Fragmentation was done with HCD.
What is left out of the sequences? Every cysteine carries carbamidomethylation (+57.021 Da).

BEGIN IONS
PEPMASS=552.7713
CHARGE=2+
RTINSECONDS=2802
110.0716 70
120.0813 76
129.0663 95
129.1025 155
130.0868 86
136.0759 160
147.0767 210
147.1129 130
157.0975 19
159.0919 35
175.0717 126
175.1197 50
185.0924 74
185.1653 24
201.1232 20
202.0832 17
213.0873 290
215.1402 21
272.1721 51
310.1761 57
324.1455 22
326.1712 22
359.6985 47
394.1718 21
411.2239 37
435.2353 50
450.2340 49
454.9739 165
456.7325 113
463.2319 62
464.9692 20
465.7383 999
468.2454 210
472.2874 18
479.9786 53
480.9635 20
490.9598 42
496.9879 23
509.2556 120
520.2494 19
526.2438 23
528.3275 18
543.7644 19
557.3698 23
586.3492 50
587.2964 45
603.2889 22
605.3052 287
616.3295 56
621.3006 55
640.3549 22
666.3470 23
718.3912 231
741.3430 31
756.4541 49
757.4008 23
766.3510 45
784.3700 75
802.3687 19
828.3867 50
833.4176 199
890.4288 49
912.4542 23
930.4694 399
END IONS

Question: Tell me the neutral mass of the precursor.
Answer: With 1.00728 as the proton mass, (m/z − 1.00728) × 2 = 1103.528 Da.

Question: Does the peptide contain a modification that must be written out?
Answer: No, nothing to report.

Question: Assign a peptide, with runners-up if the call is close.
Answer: {"SSPDIHGTYK": "secure, 99%"}

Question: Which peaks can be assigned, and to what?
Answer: y8++ 465.7383 | y8 930.4694 | PD internal 213.0873 | y5 605.3052 | y6 718.3912 | a2 147.0767 | y4 468.2454 | y7 833.4176 | immonium Y 136.0759 | y1-H2O 129.1025 | y1 147.1129 | b2 175.0717 | y9++ 509.2556 | y8-H2O++ 456.7325 | y1-NH3 130.0868 | SP internal 185.0924 | immonium H 110.0716 | PDIH internal 463.2319 | y2 310.1761 | PDIHGT internal 621.3006 | y4-H2O 450.2340 | y6++ 359.6985 | y5-H2O 587.2964 | y3 411.2239 | y8-H2O 912.4542 | PDI internal 326.1712 | precursor-H2O++ 543.7644 | SP-CO internal 157.0975 | PDIHG internal 520.2494

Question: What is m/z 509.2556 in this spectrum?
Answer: The signal at m/z 509.2556 corresponds to y9++, namely the last 9 residues (SPDIHGTYK), charge 2+.